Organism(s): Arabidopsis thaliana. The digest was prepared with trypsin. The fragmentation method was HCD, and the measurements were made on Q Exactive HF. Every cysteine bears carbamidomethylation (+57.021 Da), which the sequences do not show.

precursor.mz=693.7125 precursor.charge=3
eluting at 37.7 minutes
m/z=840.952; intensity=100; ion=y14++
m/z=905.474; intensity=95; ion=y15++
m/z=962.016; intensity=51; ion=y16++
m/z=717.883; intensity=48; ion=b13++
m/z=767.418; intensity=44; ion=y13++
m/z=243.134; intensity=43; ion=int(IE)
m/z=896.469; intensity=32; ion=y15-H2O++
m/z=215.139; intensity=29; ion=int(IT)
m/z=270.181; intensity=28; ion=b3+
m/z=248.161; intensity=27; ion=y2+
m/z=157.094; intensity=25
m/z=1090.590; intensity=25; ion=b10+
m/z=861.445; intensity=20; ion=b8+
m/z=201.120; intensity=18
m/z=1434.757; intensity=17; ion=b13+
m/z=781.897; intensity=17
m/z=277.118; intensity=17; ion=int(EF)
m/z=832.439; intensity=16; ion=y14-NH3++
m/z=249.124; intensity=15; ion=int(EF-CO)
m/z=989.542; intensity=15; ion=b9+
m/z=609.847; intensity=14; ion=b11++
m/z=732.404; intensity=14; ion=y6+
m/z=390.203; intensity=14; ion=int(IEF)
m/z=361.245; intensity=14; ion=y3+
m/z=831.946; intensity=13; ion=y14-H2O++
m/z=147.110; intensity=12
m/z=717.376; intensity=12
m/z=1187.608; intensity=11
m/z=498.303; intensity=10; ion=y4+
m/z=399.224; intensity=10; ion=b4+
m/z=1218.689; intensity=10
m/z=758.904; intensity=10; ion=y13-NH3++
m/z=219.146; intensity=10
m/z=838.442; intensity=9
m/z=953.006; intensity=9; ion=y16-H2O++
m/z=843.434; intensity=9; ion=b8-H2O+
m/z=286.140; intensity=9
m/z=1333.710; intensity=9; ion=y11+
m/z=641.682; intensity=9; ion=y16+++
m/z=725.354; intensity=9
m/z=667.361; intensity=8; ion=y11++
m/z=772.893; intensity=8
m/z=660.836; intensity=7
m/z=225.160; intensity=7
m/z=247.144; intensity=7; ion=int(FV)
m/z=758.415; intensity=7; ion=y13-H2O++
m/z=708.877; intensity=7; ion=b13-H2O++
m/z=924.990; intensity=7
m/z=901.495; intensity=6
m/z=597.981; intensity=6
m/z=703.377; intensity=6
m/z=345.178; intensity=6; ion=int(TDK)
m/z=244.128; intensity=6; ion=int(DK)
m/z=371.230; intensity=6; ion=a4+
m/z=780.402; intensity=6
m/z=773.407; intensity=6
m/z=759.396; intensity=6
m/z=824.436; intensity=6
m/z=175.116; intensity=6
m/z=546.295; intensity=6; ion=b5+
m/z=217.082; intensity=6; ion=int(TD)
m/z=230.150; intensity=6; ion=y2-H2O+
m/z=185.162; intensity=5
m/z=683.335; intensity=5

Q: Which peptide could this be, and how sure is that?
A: GVIEFVTDKTKESFHITK (prob. 99%)